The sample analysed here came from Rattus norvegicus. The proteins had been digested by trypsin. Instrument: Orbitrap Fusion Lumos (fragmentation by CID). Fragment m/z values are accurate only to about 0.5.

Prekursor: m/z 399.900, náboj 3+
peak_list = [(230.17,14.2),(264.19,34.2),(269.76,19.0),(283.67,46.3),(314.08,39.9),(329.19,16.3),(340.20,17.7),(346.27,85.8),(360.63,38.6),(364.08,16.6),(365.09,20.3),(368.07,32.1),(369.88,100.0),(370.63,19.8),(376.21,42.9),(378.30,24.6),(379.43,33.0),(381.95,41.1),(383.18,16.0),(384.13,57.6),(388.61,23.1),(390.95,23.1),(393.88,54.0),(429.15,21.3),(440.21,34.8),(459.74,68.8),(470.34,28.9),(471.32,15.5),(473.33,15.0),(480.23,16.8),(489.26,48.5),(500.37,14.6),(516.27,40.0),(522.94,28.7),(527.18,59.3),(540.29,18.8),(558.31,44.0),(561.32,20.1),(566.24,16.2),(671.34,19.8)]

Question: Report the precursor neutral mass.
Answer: In daltons, 1196.678, from (m/z − 1.00728) × 3.

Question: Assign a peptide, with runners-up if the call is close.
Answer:
1. (tmt)-AIGSISGHAR	0.98

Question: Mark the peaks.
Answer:
527.18	y5
393.88	precursor-H2O^3
558.31	b4
440.21	y4
264.19	y5^2
365.09	y3-H2O
671.34	b5
540.29	b4-H2O
364.08	y7^2